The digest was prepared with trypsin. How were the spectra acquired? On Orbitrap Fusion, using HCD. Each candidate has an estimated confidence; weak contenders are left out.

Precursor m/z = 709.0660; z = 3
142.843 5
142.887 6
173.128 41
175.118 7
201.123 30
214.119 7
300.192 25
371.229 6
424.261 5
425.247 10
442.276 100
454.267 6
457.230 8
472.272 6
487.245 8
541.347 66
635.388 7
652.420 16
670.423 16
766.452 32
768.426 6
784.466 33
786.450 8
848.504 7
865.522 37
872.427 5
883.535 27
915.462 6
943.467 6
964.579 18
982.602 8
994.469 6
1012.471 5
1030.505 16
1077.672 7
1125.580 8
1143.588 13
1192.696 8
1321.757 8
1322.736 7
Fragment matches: none
Top hit: not identified
Observed mass: 2124.176 Da